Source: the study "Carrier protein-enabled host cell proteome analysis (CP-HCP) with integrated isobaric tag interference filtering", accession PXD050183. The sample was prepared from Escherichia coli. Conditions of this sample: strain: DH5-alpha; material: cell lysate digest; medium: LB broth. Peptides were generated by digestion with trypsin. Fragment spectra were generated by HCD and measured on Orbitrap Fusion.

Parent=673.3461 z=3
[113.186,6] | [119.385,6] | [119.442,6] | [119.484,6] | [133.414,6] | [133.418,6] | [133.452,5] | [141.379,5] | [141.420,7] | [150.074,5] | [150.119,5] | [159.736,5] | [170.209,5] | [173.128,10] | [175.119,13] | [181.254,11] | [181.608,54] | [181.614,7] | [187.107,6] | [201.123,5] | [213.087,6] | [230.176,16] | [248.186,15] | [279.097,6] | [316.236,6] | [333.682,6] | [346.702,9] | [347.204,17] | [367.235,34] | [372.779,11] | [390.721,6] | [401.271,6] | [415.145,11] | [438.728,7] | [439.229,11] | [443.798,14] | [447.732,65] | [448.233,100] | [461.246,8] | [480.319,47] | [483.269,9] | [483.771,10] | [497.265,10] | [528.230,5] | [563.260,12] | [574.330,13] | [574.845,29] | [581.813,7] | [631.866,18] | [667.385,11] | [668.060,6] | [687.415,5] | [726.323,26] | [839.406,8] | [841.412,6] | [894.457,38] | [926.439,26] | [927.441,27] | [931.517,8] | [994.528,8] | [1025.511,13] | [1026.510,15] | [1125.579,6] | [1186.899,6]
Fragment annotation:
173.128	internal SI-CO
175.119	y_1
187.107	internal VS
201.123	internal SI
213.087	internal PD
279.097	internal YD
346.702	b_4²⁺
367.235	b_1
415.145	internal PDSD
438.728	b_6-H2O²⁺
447.732	b_6²⁺
448.233	y_4
480.319	b_2
497.265	b_7²⁺
563.260	y_5
726.323	y_6
839.406	y_7
894.457	b_6
926.439	y_8
927.441	y_8 13C
1025.511	y_9
1026.510	y_9 13C
Sequence: [+229.1629]-HLPDSDVVSIYDAAMR
Estimated probability: 99%
Theoretical neutral mass: 2017.0142 Da; Error: +1.1 ppm; Intensity explained: 55%; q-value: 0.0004; Neutral mass: 2017.016 Da